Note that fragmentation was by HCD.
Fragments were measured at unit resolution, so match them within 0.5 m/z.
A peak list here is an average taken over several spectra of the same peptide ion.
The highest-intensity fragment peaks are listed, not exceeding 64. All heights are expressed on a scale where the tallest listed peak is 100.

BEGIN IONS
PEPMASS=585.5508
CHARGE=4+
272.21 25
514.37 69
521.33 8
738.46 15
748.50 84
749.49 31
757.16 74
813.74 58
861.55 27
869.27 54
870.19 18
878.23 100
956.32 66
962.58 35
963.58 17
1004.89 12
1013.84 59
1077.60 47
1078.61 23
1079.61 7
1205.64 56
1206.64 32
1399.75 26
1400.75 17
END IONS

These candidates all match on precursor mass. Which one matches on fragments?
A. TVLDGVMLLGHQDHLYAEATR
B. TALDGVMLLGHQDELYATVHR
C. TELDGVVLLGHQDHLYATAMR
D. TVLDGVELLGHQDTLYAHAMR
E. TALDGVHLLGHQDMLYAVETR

Candidate D, TVLDGVELLGHQDTLYAHAMR.

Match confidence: very strong, 99%
Matched peaks: y4 = 514.37, y6 = 748.50, y6+i = 749.49, y13(2+) = 757.16, y14(2+) = 813.74, y7 = 861.55, b16-H2O(2+) or y15-H2O(2+) = 869.27, b16(2+) or y15(2+) = 878.23, y17(2+) = 956.32, y8 = 962.58, y8+i = 963.58, y18-H2O(2+) or y18-NH3(2+) = 1004.89, y18(2+) = 1013.84, y9 = 1077.60, y9+i = 1078.61, y10 = 1205.64, y10+i = 1206.64, y12 = 1399.75, y12+i = 1400.75